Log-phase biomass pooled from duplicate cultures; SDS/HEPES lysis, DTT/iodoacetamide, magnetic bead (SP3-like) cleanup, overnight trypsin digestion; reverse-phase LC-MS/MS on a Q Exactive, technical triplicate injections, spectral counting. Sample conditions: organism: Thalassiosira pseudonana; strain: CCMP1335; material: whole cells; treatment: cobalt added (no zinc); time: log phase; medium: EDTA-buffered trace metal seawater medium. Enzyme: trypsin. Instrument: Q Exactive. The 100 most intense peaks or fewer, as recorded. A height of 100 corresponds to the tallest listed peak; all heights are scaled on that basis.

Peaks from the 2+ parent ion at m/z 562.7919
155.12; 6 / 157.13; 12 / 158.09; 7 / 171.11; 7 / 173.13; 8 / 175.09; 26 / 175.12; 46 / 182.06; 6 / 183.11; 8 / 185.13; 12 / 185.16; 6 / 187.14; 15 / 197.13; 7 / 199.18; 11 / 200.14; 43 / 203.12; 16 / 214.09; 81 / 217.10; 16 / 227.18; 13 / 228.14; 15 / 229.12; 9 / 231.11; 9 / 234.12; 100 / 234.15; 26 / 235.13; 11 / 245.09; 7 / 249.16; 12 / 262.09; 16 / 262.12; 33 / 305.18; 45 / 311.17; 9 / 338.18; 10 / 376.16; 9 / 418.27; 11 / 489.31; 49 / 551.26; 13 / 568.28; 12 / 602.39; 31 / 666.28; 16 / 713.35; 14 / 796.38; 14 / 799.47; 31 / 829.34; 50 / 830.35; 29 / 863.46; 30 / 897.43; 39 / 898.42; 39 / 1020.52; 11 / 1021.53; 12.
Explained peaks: y2 +SK (234.15) | y3 +A (305.18) | y4 +L (418.27) | y5 +A (489.31) | y6 +I (602.39) | y8 +NM[+15.9949] (863.46) | b2 +NF (262.12) | b3 +N (376.16) | y8-CH4SO (799.47) | b2-NH3 (245.09) | a2 (234.12) | a2 isotope (235.13)
Sequences that fit: {"NFNM[+15.9949]IALASK": "99%"}
Mods: oxidation on M4 | Elemental formula: C49H81N13O15S | Monoisotopic mass: 1123.5696 Da | Precursor mass error: -0.3 ppm | Explained intensity: 36% | Bonds covered: 7 of 9 | Precursor neutral mass: 1123.569 Da